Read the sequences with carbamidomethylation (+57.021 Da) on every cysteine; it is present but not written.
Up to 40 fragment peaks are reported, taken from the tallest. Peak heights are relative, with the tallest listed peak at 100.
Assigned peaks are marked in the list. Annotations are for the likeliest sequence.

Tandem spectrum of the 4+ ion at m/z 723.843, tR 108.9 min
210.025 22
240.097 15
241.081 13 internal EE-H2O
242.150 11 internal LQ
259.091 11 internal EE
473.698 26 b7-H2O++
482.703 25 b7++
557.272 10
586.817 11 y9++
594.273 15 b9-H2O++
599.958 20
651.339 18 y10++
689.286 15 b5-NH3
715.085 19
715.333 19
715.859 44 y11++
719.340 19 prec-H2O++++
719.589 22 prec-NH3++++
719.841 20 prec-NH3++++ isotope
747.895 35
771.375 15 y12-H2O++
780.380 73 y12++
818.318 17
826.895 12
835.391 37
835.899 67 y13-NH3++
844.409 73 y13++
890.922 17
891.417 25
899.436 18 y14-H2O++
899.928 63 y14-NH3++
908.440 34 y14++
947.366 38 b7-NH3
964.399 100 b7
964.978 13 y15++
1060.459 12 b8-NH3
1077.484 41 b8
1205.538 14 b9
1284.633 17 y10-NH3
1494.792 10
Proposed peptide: QYREEEELQQEEEQLLREEQEK
Certainty: 0.90
Theoretical neutral mass: 2891.3421 Da
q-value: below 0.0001
Protein: Trichohyalin (TCHH, Q07283)
Species: Homo sapiens
Residues the ladder does not order: Q1-E7, Q14-K22

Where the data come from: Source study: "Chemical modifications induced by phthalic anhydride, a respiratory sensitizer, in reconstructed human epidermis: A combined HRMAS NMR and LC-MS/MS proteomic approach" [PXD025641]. Species sampled: Homo sapiens. Recorded for this sample: material: reconstructed human epidermis. The protein sample was treated with trypsin for digestion. Data were collected on Q Exactive HF.